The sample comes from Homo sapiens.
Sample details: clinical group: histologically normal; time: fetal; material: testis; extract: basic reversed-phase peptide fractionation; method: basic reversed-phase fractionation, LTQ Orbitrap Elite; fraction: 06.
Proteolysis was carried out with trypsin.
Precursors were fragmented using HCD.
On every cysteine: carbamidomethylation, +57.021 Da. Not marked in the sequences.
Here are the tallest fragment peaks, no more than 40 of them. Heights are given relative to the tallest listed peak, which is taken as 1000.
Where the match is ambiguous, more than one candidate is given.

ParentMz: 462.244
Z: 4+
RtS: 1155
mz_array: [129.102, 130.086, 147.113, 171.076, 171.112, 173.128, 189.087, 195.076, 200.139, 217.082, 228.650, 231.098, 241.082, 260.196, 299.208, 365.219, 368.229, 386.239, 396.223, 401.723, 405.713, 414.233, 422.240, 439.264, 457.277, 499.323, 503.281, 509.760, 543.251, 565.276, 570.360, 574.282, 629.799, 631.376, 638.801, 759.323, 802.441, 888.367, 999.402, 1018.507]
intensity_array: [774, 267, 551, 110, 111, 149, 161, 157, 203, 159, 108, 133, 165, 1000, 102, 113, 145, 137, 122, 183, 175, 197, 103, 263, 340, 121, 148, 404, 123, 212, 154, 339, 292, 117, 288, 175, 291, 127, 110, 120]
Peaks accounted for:
m/z 147.113: y1
m/z 260.196: y2
m/z 503.281: y4
m/z 631.376: y5
m/z 802.441: y7
m/z 401.723: y7(2+)
m/z 1018.507: y9
m/z 509.760: y9(2+)
m/z 574.282: y10(2+)
m/z 638.801: y11(2+)
m/z 200.139: b2
m/z 299.208: b3
m/z 457.277: b5
m/z 570.360: b6
m/z 129.102: y1-H2O
m/z 130.086: y1-NH3
m/z 565.276: y10-H2O(2+)
m/z 629.799: y11-H2O(2+)
m/z 439.264: b5-H2O
m/z 171.112: int(VA)
m/z 189.087: int(ES-CO)
m/z 217.082: int(ES)
m/z 386.239: int(KVAS)
Match: AKVASLEESEGNKQDLK
How sure: 0.98
Modifications: none
Calculated mass: 1844.9480 Da
Intensity explained: 74%
Bonds covered: 11 of 16
Source protein: Cytoskeleton-associated protein 4 (CKAP4, Q07065)
Species: Homo sapiens
Order not shown by the fragments: A1-K2, A4-S5, S9-E10, G11-N12, Q14-D15